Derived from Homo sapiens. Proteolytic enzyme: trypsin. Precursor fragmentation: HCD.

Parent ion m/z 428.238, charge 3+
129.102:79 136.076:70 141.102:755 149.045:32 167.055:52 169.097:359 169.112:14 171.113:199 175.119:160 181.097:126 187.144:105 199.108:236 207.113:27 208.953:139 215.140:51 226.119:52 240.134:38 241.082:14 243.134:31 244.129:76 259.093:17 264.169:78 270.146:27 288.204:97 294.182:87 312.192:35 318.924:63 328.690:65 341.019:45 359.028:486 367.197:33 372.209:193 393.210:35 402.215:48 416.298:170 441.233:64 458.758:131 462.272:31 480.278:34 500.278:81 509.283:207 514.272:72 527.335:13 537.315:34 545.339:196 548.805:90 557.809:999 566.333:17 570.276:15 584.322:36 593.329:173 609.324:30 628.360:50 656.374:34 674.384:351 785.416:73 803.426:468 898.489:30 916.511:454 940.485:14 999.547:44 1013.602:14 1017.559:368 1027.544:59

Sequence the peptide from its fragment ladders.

A precursor at m/z 428.238 with charge 3+ means a neutral mass of 1281.692 Da.

y-ion ladder, read starting at the C-terminus, from H2O plus a proton (19.018):
y1 175.119: +156.101 = R
y2 288.204: +113.085 = L/I
y3 416.298: +128.094 = K
y4 545.339: +129.041 = E
y5 674.384: +129.045 = E
y6 803.426: +129.042 = E
y7 916.511: +113.085 = L/I
y8 1017.559: +101.048 = T
Going from the last y ion to the whole peptide (MH+): 265.14 = a gap, perhaps H + K

b ladder, starting at 1.007 for a proton, read from the N-terminus:
b2 169.097: +168.090 = a gap, perhaps A + P
b4 367.197: +198.100 = a gap, perhaps P + T
b5 480.278: +113.081 = L/I
b6 609.324: +129.046 = E

b 169.097 plus y 1017.559 differs from the neutral mass plus two protons by 97.05 = P

The steps fix [gap 168.090]PTLEEEKLR, where a mass stands for residues that they leave open. Mass does not tell L from I, so L stands for either.

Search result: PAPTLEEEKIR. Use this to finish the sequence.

168.090 Da is PA, whose residues add up to 168.090.
Calculated mass 1281.693 Da; observed 1281.692 Da.

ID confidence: very strong
Matched peaks:
ion	m/z
a2	141.102
b2	169.097
internal PT-28	171.113
y1	175.119
internal PT-18	181.097
internal TL-28	187.144
internal PT	199.108
internal TL	215.140
internal EE-18	241.082
internal LE	243.134
internal EE	259.093
y4-18(2+)	264.169
internal APT	270.146
y2	288.204
internal PTL-18	294.182
internal PTL	312.192
y5-18(2+)	328.690
b4	367.197
y9(3+)	372.209
y6-18(2+)	393.210
y6(2+)	402.215
y3	416.298
internal PTLE	441.233
y7(2+)	458.758
b5-18	462.272
b5	480.278
y8-18(2+)	500.278
y8(2+)	509.283
y4-18	527.335
y4	545.339
y9-18(2+)	548.805
y9(2+)	557.809
internal PTLEE	570.276
y10-18(2+)	584.322
y10(2+)	593.329
b6	609.324
y5-18	656.374
y5	674.384
y6-18	785.416
y6	803.426
y7	916.511
y8-18	999.547
y8	1017.559